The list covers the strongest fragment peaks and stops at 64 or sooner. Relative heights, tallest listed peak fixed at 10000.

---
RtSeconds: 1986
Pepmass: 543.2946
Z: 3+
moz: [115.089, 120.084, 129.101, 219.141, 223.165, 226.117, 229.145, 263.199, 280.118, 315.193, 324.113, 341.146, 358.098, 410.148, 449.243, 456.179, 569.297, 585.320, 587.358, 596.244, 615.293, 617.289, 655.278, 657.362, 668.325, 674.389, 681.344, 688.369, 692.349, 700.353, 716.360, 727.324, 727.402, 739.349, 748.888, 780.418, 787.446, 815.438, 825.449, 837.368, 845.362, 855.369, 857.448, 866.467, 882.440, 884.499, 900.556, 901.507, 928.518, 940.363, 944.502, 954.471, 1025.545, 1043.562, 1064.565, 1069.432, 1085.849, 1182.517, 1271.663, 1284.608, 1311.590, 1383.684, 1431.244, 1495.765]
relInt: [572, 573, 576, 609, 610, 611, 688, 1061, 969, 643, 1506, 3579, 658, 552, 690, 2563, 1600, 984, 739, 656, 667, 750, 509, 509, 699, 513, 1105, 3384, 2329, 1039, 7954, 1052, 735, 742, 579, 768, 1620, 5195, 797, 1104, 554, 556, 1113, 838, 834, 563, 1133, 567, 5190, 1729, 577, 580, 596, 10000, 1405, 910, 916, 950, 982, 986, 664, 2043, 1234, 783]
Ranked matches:
* SIRETEVIDPQDLL, 0.99
PTMs: none | Mass error: +9.5 ppm | Explained intensity: 57% | Source protein: Syndecan-4 (SDC4, P31431) | Precursor neutral mass: 1626.862 Da | Stretches of unproven order: S1-R3, E4-E6, P10-D12
Ion assignments: 226.117 internal PQ; 341.146 internal DPQ; 456.179 internal DPQD; 569.297 b5-H2O; 585.320 y5; 688.369 a6; 692.349 b12++; 700.353 y6; 716.360 b6; 748.888 b13++; 787.446 a7; 815.438 b7; 928.518 b8; 1025.545 b9-H2O; 1043.562 b9; 1271.663 y11; 1383.684 b12

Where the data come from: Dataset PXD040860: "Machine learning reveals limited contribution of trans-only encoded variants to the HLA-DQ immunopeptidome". The material is from Homo sapiens. Sample conditions: run type: fraction series; strain: IHW09063; material: HLA-homozygous B lymphoblastoid cells; medium: RPMI with 15% fetal bovine serum and sodium pyruvate; extract: HLA-DQ-bound peptides (SPVL3 antibody affinity eluate); fraction: RP-HPLC fraction 24. Digestion: none; peptides measured without protease treatment. Data acquired on TripleTOF 5600.